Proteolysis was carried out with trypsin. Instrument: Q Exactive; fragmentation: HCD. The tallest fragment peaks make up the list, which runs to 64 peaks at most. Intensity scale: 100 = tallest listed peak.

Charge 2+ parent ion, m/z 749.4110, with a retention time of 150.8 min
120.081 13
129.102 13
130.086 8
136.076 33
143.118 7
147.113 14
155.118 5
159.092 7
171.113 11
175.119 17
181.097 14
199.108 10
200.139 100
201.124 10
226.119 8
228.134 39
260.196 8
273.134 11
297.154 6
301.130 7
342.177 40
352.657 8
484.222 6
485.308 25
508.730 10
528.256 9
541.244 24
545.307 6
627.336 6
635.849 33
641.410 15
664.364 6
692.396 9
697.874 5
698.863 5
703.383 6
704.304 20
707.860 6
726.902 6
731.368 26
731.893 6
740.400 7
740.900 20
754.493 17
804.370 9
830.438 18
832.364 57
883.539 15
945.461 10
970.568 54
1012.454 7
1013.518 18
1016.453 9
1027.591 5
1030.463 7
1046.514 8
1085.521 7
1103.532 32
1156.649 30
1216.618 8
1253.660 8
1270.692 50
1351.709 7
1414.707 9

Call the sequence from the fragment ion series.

A precursor at m/z 749.4110 with charge 2+ means a neutral mass of 1496.807 Da.

y ladder, read from the C-terminal end, beginning with water plus a proton (19.018):
y1 147.113: +128.095 = K
y2 260.196: +113.083 = L/I
y4 485.308: +225.112 = a gap (could be P + Q, in either order)
y5 641.410: +156.102 = R
y6 754.493: +113.083 = L/I
y7 883.539: +129.046 = E
y8 970.568: +87.029 = S
y9 1156.649: +186.081 = W
y10 1270.692: +114.043 = N
Between the last y ion and the whole peptide (MH+): 227.12 = a gap (could be A + R, or L/I + N, or Q + V, in either order)

b-ion ladder, read starting at the N-terminus, from a single proton (1.007):
b2 228.134: +227.127 = a gap (could be A + R, or L/I + N, or Q + V, in either order)
b3 342.177: +114.043 = N
b4 528.256: +186.079 = W
b? 1013.518: +485.262 = a gap, not read here
b? 1351.709: +338.191 = a gap, not read here
How far from the last b ion to MH+ minus water? 128.10 = K

The steps fix [gap 227.127]NWSELR[gap 225.112]LK, where a mass stands for residues that they leave open. Read L as L or I.

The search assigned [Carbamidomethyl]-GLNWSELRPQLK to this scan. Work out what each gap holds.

Gap 227.127 -> [Carbamidomethyl]-GL (227.127)
Gap 225.112 -> PQ (225.111)
Whole peptide: calculated 1496.810 Da, measured 1496.807.

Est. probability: 0.85
What each peak is: {"129.102": "y1-H2O", "130.086": "y1-NH3", "147.113": "y1", "159.092": "immonium W", "200.139": "a2", "226.119": "PQ internal", "228.134": "b2", "260.196": "y2", "273.134": "NW-CO internal", "301.130": "NW internal", "342.177": "b3", "485.308": "y4", "528.256": "b4", "627.336": "y10-NH3 2+", "635.849": "y10 2+", "641.410": "y5", "692.396": "y11 2+", "740.900": "precursor-NH3 2+", "754.493": "y6", "883.539": "y7", "970.568": "y8", "1013.518": "b8", "1156.649": "y9", "1253.660": "y10-NH3", "1270.692": "y10", "1351.709": "b11"}